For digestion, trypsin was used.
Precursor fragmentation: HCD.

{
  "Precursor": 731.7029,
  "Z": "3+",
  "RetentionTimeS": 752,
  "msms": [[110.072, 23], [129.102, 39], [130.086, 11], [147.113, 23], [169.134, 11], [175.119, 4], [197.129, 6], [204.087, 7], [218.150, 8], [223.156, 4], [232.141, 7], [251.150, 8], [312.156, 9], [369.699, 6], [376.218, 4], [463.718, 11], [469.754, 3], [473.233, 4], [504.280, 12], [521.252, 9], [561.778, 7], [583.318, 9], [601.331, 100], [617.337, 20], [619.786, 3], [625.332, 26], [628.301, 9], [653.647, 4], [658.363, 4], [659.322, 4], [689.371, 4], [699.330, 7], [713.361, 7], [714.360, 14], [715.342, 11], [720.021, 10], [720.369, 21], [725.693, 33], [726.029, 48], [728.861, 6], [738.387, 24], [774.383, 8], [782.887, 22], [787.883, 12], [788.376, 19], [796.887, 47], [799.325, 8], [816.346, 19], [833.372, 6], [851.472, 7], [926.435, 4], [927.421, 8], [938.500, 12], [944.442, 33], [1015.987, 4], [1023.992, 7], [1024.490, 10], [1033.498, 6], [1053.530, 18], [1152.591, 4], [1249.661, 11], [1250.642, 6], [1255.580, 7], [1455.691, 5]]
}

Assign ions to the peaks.
y1 147.113
y2 218.150
y4 376.218
y6 504.280
y7 601.331
y8 738.387
y8(2+) 369.699
y9 851.472
y10 938.500
y10(2+) 469.754
y11 1053.530
y12 1152.591
y13 1249.661
y13(2+) 625.332
y14(2+) 689.371
b7 816.346
b8 944.442
b9(2+) 521.252
b11 1255.580
b11(2+) 628.301
b13 1455.691
b14(2+) 796.887
b20(2+) 1023.992
y1-H2O 129.102
y1-NH3 130.086
y7-H2O 583.318
y8-H2O 720.369
y20-NH3(2+) 1024.490
b7-NH3 799.325
b8-H2O 926.435
b8-NH3 927.421
b8-H2O(2+) 463.718
b10-H2O(2+) 561.778
b11-NH3(2+) 619.786
b14-H2O(2+) 787.883
b14-NH3(2+) 788.376
p-H2O(3+) 725.693
p-NH3(3+) 726.029
int PV-CO 169.134
int PV 197.129
int LH-CO 223.156
int LH 251.150
int PVD 312.156
immonium H 110.072

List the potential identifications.
QADRESEKPVDSLHPGAGTAK (secure)

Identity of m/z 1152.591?
The peak at m/z 1152.591 belongs to y12, i.e. the last 12 residues (VDSLHPGAGTAK), charge 1+.